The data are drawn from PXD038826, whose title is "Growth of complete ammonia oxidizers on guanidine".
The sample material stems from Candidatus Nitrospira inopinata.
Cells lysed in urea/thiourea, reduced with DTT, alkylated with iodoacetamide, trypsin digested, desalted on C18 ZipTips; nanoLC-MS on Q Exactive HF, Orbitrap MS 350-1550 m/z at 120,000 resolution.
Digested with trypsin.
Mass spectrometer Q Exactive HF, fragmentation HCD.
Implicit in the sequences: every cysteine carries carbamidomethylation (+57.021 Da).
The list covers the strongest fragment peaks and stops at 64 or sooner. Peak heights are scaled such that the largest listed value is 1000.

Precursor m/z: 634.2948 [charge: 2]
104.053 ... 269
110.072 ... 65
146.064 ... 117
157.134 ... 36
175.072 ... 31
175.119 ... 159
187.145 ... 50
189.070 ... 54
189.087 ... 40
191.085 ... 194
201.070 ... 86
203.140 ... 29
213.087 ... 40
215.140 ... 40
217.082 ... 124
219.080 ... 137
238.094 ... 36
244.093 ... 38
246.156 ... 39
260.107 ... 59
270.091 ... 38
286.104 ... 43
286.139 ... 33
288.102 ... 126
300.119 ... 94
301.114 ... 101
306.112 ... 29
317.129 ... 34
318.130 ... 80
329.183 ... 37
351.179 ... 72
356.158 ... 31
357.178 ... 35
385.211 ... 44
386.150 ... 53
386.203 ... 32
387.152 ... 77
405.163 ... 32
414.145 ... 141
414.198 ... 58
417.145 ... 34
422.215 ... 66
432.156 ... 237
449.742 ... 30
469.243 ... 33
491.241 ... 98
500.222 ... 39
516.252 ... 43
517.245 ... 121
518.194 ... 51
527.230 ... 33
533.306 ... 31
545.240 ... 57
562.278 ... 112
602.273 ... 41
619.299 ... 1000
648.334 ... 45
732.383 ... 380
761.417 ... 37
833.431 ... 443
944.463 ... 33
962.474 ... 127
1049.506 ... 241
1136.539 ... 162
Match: MSSETIGANMAR
Reliability: 0.99
Modifications: none | Chemical formula: C49H86N16O19S2 | Calculated mass: 1266.5697 Da | Cleavages seen: 10 of 11 | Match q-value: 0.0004 | Protein match: Protein CapL (capL, A0A0S4KYC9) | Measured neutral mass: 1266.575 Da
Interpreted peaks:
y1 175.12
y2 246.16
y4 491.24
y5 562.28
y6 619.30
y7 732.38
y8 833.43
y9 962.47
y10 1049.51
y11 1136.54
b2 219.08
b3 306.11
y6-17 602.27
y9-18 944.46
y10-18^2 516.25
b2-18 201.07
b3-18 288.10
b4-18 417.15
b5-18 518.19
a2 191.09
SS internal 175.07
TI-28 internal 187.15
SE-28 internal 189.09
TI internal 215.14
SE internal 217.08
SET-18 internal 300.12
ANM internal 317.13
SET internal 318.13
SSET internal 405.16
imm. M 104.05